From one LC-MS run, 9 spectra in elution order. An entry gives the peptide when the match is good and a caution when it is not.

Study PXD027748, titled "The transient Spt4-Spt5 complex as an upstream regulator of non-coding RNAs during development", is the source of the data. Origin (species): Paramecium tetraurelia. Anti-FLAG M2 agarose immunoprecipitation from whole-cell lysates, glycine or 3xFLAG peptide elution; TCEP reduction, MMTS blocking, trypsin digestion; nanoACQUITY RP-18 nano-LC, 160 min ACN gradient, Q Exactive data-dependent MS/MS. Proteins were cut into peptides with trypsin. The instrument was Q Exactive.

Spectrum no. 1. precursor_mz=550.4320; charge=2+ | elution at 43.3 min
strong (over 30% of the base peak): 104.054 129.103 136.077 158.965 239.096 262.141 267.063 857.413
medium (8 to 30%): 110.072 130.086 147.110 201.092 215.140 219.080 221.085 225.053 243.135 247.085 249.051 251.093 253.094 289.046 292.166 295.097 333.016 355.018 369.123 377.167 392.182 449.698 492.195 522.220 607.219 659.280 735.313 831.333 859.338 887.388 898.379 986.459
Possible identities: not identified

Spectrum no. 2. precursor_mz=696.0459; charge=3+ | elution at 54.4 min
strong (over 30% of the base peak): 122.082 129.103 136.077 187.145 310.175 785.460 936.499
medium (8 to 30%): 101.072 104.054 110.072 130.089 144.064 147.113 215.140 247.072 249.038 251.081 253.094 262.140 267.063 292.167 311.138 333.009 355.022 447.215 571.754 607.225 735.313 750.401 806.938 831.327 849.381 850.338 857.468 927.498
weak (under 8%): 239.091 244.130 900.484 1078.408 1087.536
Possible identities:
1. TLGTTLGTNAQKDPLNTGRK [high]
Elemental formula: C87H152N28O31
Calculated mass: 2085.1178 Da
Intensity explained: 51%
Bonds covered: 7 of 19
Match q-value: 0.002
Peak assignments:
  101.07 immonium Q
  129.10 y1-H2O
  147.11 y1
  187.15 a2
  215.14 b2
  750.40 y14++
  785.46 y7
  806.94 y15++
  857.47 y16++
  900.48 y8
  927.50 y18-H2O++
  936.50 y18++

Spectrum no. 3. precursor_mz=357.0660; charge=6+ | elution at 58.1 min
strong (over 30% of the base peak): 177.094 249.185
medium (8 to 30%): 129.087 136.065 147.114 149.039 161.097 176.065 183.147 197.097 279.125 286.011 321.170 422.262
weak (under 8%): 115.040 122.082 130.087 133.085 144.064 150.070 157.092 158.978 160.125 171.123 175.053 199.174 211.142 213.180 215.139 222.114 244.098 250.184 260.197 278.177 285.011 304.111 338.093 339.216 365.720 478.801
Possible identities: no reliable match

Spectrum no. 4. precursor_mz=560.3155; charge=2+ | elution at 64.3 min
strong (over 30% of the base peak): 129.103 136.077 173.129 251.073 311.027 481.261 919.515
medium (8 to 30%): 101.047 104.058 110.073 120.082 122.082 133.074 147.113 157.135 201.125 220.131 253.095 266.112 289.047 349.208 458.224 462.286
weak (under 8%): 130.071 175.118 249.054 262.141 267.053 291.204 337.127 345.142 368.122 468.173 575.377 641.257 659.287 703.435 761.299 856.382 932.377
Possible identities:
1. SISEQLLTTK [high]
Elemental formula: C48H86N12O18
Calculated mass: 1118.6183 Da
Intensity explained: 35%
Bonds covered: 6 of 9
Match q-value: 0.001
Peak assignments:
  129.10 y1-H2O
  147.11 y1
  173.13 a2
  201.13 b2
  345.14 int SEQ
  349.21 y3
  458.22 int ISEQ
  462.29 y4
  575.38 y5
  703.44 y6
  919.52 y8

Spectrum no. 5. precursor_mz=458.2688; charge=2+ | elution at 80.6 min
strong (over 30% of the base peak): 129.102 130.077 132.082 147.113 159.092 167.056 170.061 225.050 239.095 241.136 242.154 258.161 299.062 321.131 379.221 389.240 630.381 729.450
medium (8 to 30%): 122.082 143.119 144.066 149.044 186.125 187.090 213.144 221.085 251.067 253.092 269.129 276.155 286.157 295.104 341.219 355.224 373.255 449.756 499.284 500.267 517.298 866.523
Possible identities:
1. WVIQIEK [very high]
Elemental formula: C44H70N10O11
Calculated mass: 914.5226 Da
Intensity explained: 40%
Bonds covered: 6 of 6
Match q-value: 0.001
Peak assignments:
  129.10 y1-H2O
  147.11 y1
  159.09 immonium W
  258.16 a2
  276.16 y2
  286.16 b2
  341.22 int VIQ
  389.24 y3
  449.76 precursor-NH3++
  499.28 y4-H2O
  500.27 y4-NH3
  517.30 y4
  630.38 y5
  729.45 y6

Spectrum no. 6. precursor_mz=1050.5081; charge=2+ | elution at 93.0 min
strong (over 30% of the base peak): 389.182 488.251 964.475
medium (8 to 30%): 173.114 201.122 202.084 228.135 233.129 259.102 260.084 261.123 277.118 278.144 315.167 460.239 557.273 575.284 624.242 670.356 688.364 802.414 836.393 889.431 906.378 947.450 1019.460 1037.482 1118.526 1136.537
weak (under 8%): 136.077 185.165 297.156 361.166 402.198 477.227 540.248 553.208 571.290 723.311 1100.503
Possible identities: unidentified

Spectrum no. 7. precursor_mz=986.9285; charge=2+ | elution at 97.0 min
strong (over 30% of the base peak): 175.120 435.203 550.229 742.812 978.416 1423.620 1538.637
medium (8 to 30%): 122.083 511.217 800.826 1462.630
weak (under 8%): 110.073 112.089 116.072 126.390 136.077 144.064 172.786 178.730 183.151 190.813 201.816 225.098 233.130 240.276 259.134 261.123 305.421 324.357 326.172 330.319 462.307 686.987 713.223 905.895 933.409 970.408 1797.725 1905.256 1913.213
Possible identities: none found

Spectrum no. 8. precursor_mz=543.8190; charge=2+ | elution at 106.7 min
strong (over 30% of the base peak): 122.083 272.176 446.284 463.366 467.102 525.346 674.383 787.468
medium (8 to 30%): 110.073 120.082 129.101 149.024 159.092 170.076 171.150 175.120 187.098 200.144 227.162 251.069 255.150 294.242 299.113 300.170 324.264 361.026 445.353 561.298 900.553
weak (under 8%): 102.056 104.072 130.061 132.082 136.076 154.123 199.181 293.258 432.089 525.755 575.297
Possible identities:
1. WIILDSALR [high]
Elemental formula: C51H83N13O13
Calculated mass: 1085.6233 Da
Intensity explained: 36%
Bonds covered: 5 of 8
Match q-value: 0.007
Peak assignments:
  159.09 immonium W
  175.12 y1
  272.18 a2
  300.17 b2
  561.30 y5
  674.38 y6
  787.47 y7
  900.55 y8

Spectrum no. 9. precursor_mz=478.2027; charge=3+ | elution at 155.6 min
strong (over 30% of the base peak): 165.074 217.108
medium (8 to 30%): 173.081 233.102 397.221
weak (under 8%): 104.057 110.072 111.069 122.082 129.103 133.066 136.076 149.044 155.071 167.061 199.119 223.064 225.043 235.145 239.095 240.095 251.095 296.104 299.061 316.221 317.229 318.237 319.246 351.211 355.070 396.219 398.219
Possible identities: no reliable match